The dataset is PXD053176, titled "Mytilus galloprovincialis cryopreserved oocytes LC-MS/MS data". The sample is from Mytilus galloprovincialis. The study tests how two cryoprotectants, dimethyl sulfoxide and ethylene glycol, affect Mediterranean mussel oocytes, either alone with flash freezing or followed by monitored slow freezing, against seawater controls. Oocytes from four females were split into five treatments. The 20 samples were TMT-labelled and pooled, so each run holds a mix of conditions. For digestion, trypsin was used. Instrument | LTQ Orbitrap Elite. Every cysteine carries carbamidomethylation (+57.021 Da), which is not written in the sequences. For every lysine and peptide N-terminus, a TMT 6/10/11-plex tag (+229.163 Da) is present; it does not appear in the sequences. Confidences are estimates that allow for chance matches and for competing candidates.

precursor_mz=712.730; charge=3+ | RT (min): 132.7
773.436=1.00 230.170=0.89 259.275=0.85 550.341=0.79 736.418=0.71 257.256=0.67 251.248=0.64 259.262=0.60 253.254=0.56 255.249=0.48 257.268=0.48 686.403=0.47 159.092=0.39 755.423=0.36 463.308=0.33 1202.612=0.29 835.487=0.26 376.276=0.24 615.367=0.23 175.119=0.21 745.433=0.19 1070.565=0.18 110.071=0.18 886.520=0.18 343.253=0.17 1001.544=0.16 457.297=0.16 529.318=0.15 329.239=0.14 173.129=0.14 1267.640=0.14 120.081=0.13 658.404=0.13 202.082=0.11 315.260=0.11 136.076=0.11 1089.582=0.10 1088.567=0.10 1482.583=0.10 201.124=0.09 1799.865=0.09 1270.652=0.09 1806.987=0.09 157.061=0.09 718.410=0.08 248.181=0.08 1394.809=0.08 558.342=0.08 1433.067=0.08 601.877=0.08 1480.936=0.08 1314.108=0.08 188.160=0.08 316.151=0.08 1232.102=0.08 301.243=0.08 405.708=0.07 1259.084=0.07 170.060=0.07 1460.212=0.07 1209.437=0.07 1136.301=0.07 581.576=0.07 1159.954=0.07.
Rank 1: LNTGASIDSNVVWSSK
Estimated probability: 99%
PTMs: only the fixed ones; Share of listed intensity explained: 51%
Matched peaks: 773.436 is b6, 230.170 is cleaved tag, 550.341 is y3, 736.418 is y4, 686.403 is b5, 159.092 is imm(W), 755.423 is b6-18, 463.308 is y2, 1202.612 is b10, 835.487 is y5, 376.276 is y1, 615.367 is b4, 1070.565 is b9-18, 886.520 is b7, 343.253 is b1, 1001.544 is b8, 457.297 is b2, 173.129 is int SI-28, 658.404 is a5, 202.082 is int SN, 315.260 is a1, 201.124 is int SI, 718.410 is y4-18, 558.342 is b3, 316.151 is int SID